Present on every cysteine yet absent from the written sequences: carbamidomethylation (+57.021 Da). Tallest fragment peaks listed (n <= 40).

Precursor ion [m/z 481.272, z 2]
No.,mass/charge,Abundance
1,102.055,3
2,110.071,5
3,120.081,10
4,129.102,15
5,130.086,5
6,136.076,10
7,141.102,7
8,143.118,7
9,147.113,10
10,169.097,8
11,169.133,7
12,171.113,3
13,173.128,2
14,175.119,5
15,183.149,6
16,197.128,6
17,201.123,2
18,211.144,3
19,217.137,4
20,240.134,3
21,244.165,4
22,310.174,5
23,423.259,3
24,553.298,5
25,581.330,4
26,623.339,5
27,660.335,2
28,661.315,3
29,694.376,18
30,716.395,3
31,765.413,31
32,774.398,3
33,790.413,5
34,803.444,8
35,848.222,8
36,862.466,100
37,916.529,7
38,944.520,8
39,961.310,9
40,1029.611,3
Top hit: VPAAAELYK (secure)
Molecular formula: C45H72N10O13; Matched intensity: 67%; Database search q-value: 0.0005; Measured neutral mass: 960.529 Da
Assigned peaks: 102.055 is imm(E) | 129.102 is y1-H2O | 130.086 is y1-NH3 | 136.076 is imm(Y) | 141.102 is internal-PA-CO | 147.113 is y1 | 169.097 is internal-PA | 169.133 is a2 | 197.128 is b2 | 240.134 is internal-PAA | 310.174 is y2 | 423.259 is y3 | 553.298 is internal-PAAAEL | 623.339 is y5 | 694.376 is y6 | 765.413 is y7 | 862.466 is y8

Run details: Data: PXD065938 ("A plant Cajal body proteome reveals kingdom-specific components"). Species sampled: Nicotiana benthamiana. Conditions of this sample: material: leaf nuclear fractions and isolated Cajal bodies; extract: fluorescence-activated sorted nuclei and particles, crosslink reversed; method: label-free, Orbitrap Exploris 480, top20 HCD; pooled peak list. The proteins were cleaved with trypsin. These are deconvoluted peaks, so an ion of higher charge, the precursor included, can appear at its 1+ m/z.